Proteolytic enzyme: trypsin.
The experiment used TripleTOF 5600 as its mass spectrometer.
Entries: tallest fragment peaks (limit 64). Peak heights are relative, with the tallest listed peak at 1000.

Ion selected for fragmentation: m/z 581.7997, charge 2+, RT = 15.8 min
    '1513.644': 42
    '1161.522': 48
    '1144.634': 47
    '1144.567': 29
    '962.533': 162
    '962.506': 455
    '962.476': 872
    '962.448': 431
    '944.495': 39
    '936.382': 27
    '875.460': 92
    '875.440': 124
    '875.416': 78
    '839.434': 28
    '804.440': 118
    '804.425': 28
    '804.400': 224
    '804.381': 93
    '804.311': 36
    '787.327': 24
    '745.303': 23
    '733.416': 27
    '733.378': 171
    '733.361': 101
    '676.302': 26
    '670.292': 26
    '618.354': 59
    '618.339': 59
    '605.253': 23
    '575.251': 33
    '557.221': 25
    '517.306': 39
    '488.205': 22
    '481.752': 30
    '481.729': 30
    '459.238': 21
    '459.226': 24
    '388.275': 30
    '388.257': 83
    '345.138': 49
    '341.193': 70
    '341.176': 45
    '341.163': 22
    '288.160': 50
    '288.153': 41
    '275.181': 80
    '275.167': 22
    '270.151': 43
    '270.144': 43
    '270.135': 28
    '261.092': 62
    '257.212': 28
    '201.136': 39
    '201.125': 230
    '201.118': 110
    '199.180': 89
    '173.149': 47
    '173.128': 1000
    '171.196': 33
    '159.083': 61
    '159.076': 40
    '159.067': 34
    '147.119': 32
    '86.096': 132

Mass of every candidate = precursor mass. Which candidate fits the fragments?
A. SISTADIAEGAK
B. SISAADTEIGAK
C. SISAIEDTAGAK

B (SISAADTEIGAK).

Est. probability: 99%
Marked peaks: 86.096 -> imm. L/I, 159.076 -> int SA, 173.128 -> a2, 201.125 -> b2, 270.144 -> b3-H2O, 275.167 -> y3, 288.153 -> b3, 341.176 -> b4-H2O, 345.138 -> int SAAD, 388.257 -> y4, 481.752 -> y10^2, 517.306 -> y5, 618.339 -> y6, 733.378 -> y7, 804.400 -> y8, 875.440 -> y9, 962.476 -> y10